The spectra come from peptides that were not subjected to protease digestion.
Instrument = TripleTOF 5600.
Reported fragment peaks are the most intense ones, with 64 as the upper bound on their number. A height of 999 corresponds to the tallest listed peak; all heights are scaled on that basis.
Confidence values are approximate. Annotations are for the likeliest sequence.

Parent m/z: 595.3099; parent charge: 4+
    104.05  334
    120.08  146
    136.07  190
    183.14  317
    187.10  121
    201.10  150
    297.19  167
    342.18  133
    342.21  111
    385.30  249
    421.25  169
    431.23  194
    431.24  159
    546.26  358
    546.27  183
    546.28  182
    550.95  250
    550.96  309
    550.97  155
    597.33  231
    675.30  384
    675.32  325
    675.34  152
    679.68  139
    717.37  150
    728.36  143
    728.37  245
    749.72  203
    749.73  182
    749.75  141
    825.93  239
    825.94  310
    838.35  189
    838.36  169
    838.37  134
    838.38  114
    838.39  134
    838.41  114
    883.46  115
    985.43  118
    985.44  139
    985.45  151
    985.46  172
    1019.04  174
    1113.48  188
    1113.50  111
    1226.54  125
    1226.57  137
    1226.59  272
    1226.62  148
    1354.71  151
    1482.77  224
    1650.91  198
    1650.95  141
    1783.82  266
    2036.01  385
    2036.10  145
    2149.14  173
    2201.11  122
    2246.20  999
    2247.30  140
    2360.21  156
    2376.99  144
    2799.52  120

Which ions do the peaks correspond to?
431.24: y3+; 546.27: y4+; 675.30: y5+; 838.37: y6+; 985.44: y7+; 1113.50: y8+; 1226.59: y9+; 1482.77: y11+; 825.93: y13++; 550.96: y13+++; 883.46: y14++; 1019.04: y17++; 679.68: y17+++; 717.37: y18+++; 749.73: y19+++; 342.18: b3+; 728.37: b7+; 201.10: a2+; 297.19: internal PAK; 597.33: internal PISALD; 104.05: imm(M); 120.08: imm(F); 136.07: imm(Y)

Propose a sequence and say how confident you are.
MPISALDPAKKLQFYEDRQQ
Match confidence: 0.99
Runners-up: none

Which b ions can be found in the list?
b3 and b7.

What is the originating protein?
Tyrosine-protein kinase JAK3 (JAK3, P52333), residues 724 to 743.

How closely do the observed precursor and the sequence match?
Computed m/z 595.3098, giving +0.2 ppm error.